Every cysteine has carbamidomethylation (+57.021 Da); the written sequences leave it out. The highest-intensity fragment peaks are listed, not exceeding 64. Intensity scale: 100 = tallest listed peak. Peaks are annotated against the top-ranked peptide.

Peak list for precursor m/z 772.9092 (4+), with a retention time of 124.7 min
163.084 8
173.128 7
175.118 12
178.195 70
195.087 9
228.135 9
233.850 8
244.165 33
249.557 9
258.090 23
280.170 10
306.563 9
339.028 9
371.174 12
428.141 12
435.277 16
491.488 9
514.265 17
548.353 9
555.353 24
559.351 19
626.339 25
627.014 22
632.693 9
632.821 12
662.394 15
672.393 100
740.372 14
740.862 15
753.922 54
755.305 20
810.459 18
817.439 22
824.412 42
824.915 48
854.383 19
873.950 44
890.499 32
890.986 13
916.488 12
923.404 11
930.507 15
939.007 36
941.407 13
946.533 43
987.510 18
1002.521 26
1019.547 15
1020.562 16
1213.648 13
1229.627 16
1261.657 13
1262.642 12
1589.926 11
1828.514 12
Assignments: none
ID: unknown

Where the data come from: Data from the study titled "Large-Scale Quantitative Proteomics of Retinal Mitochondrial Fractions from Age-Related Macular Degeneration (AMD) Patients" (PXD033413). Sampled organism(s): Homo sapiens. Sample conditions: material: retinal pigment epithelium, organelle-enriched fraction; clinical group: no AMD (Minnesota Grading System stage 1). The protein sample was treated with trypsin for digestion. The spectra were recorded on Orbitrap Fusion Lumos.